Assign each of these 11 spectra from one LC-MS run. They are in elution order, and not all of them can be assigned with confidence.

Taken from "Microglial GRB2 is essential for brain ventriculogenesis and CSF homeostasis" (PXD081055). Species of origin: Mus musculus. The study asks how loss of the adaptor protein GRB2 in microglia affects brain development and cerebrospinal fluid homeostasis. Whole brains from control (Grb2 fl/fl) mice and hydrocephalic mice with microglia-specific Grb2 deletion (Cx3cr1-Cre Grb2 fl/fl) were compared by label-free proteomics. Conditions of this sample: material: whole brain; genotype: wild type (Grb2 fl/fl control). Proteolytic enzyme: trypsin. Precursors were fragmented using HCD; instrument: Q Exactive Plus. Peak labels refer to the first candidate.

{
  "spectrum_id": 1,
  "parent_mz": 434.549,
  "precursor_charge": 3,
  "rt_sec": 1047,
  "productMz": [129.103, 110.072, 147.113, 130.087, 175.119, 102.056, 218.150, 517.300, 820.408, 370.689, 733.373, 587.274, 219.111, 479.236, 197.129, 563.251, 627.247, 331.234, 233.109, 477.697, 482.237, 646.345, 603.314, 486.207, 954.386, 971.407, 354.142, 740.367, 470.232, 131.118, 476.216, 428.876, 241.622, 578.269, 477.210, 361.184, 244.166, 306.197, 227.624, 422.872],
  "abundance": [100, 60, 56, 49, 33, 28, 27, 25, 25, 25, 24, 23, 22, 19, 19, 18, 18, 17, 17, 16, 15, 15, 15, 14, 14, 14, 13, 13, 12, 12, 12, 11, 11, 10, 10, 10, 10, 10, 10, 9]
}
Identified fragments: 147.113 = y1; 218.150 = y2; 331.234 = y3; 517.300 = y5; 646.345 = y6; 733.373 = y7; 820.408 = y8; 479.236 = y9²⁺; 587.274 = y11²⁺; 482.237 = b4; 241.622 = b4²⁺; 971.407 = b9; 486.207 = b9²⁺; 578.269 = b11²⁺; 129.103 = y1-H2O; 130.087 = y1-NH3; 470.232 = y9-H2O²⁺; 233.109 = b4-NH3²⁺; 954.386 = b9-NH3; 477.697 = b9-NH3²⁺; 428.876 = p-NH3³⁺; 354.142 = internal SEH; 102.056 = immonium E; 110.072 = immonium H
Proposed peptide: KSEHSSEGELAK
Conf.: 99%
Modified residues: none
Bond coverage: 9 of 11
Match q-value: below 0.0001
Species: Mus musculus

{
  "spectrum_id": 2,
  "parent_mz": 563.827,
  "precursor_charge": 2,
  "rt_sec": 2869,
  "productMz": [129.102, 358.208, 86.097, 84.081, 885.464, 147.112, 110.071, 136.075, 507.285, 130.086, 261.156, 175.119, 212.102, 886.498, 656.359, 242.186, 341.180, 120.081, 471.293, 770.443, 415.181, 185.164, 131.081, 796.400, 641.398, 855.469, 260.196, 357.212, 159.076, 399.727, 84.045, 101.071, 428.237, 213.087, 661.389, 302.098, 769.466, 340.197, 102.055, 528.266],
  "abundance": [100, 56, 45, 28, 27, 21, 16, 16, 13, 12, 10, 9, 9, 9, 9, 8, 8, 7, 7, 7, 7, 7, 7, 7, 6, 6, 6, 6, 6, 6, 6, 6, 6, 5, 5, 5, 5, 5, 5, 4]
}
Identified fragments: 147.112 = y1; 261.156 = y2; 358.208 = y3; 471.293 = y4; 641.398 = y6; 770.443 = y7; 885.464 = y8; 507.285 = y9²⁺; 242.186 = b2; 357.212 = b3; 656.359 = b6; 129.102 = y1-H2O; 130.086 = y1-NH3; 340.197 = y3-H2O; 341.180 = y3-NH3; 212.102 = internal PN; 302.098 = internal DEG; 415.181 = internal DEGL; 84.045 = immonium E-H2O; 84.081 = immonium K-NH3; 86.097 = immonium L/I; 102.055 = immonium E
Proposed peptide: LKDEGLLPNK
Conf.: 99%
Modified residues: none
Bond coverage: 8 of 9
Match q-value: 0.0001
Species: Mus musculus

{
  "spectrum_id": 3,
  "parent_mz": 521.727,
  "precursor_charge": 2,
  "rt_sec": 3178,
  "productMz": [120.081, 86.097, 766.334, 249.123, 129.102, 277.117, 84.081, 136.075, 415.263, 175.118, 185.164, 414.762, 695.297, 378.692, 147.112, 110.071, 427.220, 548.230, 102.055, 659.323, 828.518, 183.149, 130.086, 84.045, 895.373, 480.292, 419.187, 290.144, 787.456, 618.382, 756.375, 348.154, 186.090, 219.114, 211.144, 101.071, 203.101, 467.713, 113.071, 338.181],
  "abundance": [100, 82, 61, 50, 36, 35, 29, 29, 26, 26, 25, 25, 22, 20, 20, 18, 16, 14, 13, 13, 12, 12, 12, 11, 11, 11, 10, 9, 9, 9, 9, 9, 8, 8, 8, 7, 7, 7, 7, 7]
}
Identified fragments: 175.118 = y1; 290.144 = y2; 419.187 = y3; 548.230 = y4; 695.297 = y5; 766.334 = y6; 895.373 = y7; 277.117 = b2; 348.154 = b3; 249.123 = a2; 219.114 = internal AF; 84.045 = immonium E-H2O; 102.055 = immonium E; 120.081 = immonium F
Proposed peptide: FEAFEEDR
Conf.: 99%
Modified residues: none
Bond coverage: 7 of 7
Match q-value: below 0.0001
Species: Mus musculus

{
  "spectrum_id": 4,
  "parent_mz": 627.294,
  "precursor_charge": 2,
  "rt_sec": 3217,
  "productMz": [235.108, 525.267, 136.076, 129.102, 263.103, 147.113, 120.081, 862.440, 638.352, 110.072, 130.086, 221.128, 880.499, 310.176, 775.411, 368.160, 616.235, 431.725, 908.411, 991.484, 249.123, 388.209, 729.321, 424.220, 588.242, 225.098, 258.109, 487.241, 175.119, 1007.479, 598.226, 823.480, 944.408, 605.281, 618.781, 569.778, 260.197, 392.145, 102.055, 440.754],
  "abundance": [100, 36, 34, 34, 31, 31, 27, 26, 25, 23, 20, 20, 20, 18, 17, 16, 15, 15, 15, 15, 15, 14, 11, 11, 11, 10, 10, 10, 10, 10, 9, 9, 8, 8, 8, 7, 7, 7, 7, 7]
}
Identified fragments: 147.113 = y1; 310.176 = y2; 424.220 = y3; 525.267 = y4; 638.352 = y5; 775.411 = y6; 388.209 = y6²⁺; 862.440 = y7; 431.725 = y7²⁺; 991.484 = y8; 569.778 = y9²⁺; 263.103 = b2; 392.145 = b3; 616.235 = b5; 729.321 = b6; 944.408 = b8; 129.102 = y1-H2O; 130.086 = y1-NH3; 487.241 = y8-H2O²⁺; 598.226 = b5-H2O; 235.108 = a2; 588.242 = a5; 618.781 = p-NH3²⁺; 225.098 = internal SH; 102.055 = immonium E; 110.072 = immonium H; 120.081 = immonium F; 136.076 = immonium Y
Proposed peptide: DFESHITNYK
Conf.: 99%
Modified residues: none
Bond coverage: 9 of 9
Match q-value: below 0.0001
Species: Mus musculus

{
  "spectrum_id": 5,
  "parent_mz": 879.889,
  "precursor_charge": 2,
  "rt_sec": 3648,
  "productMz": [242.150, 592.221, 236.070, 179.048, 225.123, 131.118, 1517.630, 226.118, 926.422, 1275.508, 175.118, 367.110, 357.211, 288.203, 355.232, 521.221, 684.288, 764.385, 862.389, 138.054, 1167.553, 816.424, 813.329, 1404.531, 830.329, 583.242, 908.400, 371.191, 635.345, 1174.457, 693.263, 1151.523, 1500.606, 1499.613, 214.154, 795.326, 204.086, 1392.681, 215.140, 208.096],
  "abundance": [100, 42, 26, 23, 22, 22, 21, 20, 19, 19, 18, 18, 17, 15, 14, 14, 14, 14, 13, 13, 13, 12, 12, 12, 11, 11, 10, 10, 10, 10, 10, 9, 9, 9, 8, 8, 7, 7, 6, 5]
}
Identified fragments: 179.048 = y1; 236.070 = y2; 367.110 = y3; 592.221 = y5; 693.263 = y6; 830.329 = y7; 1174.457 = y10; 1275.508 = y11; 1404.531 = y12; 1517.630 = y13; 242.150 = b2; 355.232 = b3; 1167.553 = b10; 1392.681 = b12; 1499.613 = y13-H2O; 1500.606 = y13-NH3; 225.123 = b2-NH3; 214.154 = a2; 226.118 = internal PQ; 371.191 = internal QLE
Proposed peptide: IQLETSEQHTPQMGC(cam)
Conf.: 99%
Modified residues: carbamidomethylation on C15
Bond coverage: 10 of 14
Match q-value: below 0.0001
Species: Mus musculus

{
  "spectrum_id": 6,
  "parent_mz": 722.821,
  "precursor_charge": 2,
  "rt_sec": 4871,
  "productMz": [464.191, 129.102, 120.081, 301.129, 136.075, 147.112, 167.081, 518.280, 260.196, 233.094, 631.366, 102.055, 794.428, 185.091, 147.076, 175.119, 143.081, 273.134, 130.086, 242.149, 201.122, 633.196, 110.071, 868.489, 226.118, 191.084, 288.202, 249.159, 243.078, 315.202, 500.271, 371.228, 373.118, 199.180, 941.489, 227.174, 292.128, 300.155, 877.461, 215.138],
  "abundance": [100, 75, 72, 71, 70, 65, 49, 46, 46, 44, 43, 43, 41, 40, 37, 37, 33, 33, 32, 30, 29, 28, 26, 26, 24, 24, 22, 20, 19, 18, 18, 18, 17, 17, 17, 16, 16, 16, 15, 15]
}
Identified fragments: 147.112 = y1; 260.196 = y2; 518.280 = y4; 631.366 = y5; 794.428 = y6; 129.102 = y1-H2O; 130.086 = y1-NH3; 371.228 = y3-H2O; 500.271 = y4-H2O; 877.461 = y7-CH4SO; 243.078 = b2-H2O; 633.196 = b5-H2O; 102.055 = a1; 233.094 = a2; 136.075 = immonium Y
Proposed peptide: EMENM(ox)YIEELK
Conf.: 99%
Modified residues: oxidation on M5
Bond coverage: 5 of 10
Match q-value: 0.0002
Species: Mus musculus

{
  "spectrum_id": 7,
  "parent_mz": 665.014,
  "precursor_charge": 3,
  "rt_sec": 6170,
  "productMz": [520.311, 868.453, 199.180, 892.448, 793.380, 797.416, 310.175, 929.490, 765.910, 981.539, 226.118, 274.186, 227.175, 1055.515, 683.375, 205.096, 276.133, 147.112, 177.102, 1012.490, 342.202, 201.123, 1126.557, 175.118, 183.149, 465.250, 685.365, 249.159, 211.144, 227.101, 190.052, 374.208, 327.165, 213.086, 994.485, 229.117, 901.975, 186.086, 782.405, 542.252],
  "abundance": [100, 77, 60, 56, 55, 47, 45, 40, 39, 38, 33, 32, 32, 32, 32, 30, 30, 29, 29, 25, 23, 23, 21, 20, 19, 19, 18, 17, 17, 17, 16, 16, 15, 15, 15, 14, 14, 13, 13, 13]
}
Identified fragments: 147.112 = y1; 310.175 = y2; 520.311 = y4; 683.375 = y5; 797.416 = y6; 868.453 = y7; 981.539 = y8; 227.175 = b2; 342.202 = b3; 782.405 = b7; 1012.490 = b9; 994.485 = b9-H2O; 199.180 = a2; 183.149 = internal PI-CO; 186.086 = internal AN; 201.123 = internal LD-CO; 211.144 = internal PI; 213.086 = internal DP; 226.118 = internal PQ; 229.117 = internal LD; 327.165 = internal PQT; 374.208 = internal YPI; 542.252 = internal PQTNT
Proposed peptide: LLDPQTNTEIANYPIYK
Conf.: 99%
Modified residues: none
Bond coverage: 10 of 16
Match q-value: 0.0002
Species: Mus musculus

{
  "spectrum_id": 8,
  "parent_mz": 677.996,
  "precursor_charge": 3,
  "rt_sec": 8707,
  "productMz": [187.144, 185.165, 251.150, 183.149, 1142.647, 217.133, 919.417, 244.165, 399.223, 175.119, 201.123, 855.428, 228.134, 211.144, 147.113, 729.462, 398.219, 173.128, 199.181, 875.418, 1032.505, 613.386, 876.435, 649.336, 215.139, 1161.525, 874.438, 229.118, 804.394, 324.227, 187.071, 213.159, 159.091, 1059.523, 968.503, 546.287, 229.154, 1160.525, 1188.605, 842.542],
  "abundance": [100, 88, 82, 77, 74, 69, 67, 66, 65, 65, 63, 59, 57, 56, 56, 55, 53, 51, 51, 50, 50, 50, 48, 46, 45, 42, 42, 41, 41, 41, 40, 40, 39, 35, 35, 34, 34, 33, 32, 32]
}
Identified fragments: 147.113 = y1; 804.394 = y6; 919.417 = y7; 1032.505 = y8; 1188.605 = y10; 187.071 = b2; 855.428 = y7-CH4SO; 968.503 = y8-CH4SO
Proposed peptide: GEDLDSQVGVIDFSM(ox)YLK
Conf.: 90%
Modified residues: oxidation on M15
Bond coverage: 6 of 17
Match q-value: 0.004

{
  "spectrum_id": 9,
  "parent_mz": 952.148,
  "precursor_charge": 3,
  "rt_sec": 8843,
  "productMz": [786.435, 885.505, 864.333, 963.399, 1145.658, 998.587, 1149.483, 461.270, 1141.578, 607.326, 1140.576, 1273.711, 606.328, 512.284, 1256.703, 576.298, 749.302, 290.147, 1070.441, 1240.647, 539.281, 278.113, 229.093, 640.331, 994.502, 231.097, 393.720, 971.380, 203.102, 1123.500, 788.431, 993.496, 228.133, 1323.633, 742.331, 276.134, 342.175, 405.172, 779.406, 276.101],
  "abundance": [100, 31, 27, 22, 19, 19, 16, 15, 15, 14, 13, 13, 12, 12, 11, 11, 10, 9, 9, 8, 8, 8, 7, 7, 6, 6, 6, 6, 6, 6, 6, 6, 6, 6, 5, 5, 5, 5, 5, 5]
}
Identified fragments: 461.270 = y5; 576.298 = y6; 786.435 = y8; 393.720 = y8²⁺; 885.505 = y9; 998.587 = y10; 1145.658 = y11; 1273.711 = y12; 278.113 = b2; 971.380 = b9; 1070.441 = b10; 1256.703 = y12-NH3; 228.133 = internal LN; 229.093 = internal NN; 276.134 = internal QF; 342.175 = internal LNN; 539.281 = internal PIDGGV
Proposed peptide: YNTDAM(ox)STAVALNNVQFLVPIDGGVTK
Conf.: 90%
Modified residues: oxidation on M6
Bond coverage: 10 of 26
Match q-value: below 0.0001
Species: Mus musculus

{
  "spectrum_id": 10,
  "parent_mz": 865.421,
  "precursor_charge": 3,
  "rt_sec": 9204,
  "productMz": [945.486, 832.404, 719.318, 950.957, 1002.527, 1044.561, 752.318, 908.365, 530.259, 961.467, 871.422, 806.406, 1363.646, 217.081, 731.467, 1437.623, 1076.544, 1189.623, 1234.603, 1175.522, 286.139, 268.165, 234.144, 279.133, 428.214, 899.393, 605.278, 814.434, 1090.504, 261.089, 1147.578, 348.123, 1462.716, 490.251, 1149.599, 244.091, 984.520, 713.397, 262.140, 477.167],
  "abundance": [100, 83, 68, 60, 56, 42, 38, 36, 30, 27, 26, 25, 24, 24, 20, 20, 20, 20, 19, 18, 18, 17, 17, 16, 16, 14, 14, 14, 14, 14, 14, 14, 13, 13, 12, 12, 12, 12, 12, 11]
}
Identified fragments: 262.140 = y2; 490.251 = y4; 605.278 = y5; 719.318 = y6; 832.404 = y7; 945.486 = y8; 1044.561 = y9; 217.081 = b2; 348.123 = b3; 477.167 = b4; 908.365 = b8; 1175.522 = b11; 1437.623 = b13; 261.089 = internal ME; 268.165 = internal PGL; 530.259 = internal PGLFD
Proposed peptide: TDMESSKEPGLFDLVIINDDLDK
Conf.: 99%
Modified residues: none
Bond coverage: 13 of 22
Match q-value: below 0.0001
Species: Mus musculus

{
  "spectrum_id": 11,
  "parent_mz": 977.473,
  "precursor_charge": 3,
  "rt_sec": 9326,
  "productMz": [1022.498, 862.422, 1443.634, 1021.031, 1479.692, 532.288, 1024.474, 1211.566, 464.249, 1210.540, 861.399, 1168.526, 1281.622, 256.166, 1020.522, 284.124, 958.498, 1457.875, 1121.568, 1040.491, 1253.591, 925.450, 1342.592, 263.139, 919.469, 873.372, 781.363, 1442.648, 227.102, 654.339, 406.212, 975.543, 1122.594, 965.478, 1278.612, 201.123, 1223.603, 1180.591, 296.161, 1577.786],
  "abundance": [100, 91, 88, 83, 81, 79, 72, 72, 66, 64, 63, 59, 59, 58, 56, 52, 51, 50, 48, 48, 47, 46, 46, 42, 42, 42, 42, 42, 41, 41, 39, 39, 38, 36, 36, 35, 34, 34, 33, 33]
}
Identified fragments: 406.212 = y3; 781.363 = y6; 965.478 = y8; 1022.498 = y9; 1121.568 = y10; 1020.522 = y20²⁺; 958.498 = y9-CH4SO; 1021.031 = y20²⁺ M+1
Proposed peptide: SVSDGQESTPPTPAPTSGIVGALM(ox)EVMQK
Conf.: 60%